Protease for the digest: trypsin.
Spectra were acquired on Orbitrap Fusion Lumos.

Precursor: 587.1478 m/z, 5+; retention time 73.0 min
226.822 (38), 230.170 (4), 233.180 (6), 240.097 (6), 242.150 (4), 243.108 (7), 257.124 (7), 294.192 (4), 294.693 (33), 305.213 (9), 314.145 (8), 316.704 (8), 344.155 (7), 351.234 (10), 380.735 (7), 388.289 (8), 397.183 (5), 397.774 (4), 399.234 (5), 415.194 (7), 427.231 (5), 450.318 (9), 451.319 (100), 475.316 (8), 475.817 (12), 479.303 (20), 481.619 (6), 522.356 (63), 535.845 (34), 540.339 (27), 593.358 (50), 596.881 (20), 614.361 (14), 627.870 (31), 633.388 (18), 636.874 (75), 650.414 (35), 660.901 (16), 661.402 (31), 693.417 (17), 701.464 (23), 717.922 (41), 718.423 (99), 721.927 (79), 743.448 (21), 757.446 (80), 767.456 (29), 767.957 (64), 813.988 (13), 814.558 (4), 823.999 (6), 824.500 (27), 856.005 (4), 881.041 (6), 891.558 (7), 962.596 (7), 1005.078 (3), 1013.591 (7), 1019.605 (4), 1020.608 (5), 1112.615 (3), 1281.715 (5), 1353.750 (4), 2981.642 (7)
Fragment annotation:
y1	451.319
y2	522.356
y3	650.414
y5	891.558
y6	962.596
b2(2+)	397.774
b3(2+)	479.303
b4(2+)	535.845
b5(2+)	593.358
b6(2+)	636.874
b7(2+)	693.417
b8(2+)	721.927
b9(2+)	757.446
b10(2+)	813.988
y3-NH3	633.388
b6-H2O(2+)	627.870
b11-NH3(2+)	856.005
int(LQ)	242.150
int(GGQ)	243.108
int(QQ)	257.124
int(GGQA)	314.145
int(TGGQ)	344.155
intact tag	305.213
Possible identities:
1. (tmtpro)-K(tmtpro)GYIN(deam)SLGALTGGQALQQAK(tmtpro) - 0.99
Modifications: a TMTpro tag on the N-terminus, a TMTpro tag on K1, deamidation on N5 and a TMTpro tag on K20
Mass error: +0.5 ppm
Explained intensity: 51%
Backbone bonds with an ion: 14 of 19
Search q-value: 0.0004
Measured neutral mass: 2930.703 Da
Residues the ladder does not order: K1-G2, T11-Q14, L16-Q17